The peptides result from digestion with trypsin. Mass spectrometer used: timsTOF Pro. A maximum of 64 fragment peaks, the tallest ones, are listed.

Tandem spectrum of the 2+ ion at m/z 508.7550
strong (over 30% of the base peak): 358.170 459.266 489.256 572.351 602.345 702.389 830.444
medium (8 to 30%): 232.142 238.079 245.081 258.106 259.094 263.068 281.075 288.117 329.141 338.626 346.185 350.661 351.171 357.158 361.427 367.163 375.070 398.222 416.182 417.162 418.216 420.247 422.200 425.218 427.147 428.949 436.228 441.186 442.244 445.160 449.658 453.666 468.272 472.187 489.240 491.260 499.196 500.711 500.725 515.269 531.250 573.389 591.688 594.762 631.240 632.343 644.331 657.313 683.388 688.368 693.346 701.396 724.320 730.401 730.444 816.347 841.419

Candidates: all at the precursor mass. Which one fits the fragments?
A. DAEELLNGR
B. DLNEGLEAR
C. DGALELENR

A
Matched fragment ions of the b and y series: 7 for A, 0 for B and 0 for C.

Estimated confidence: 99%
Fragment matches: 232.142 [y2]; 288.117 [a3]; 346.185 [y3]; 417.162 [a4]; 427.147 [b4-H2O]; 442.244 [y4-NH3]; 445.160 [b4]; 459.266 [y4]; 572.351 [y5]; 683.388 [y6-H2O]; 701.396 [y6]; 830.444 [y7]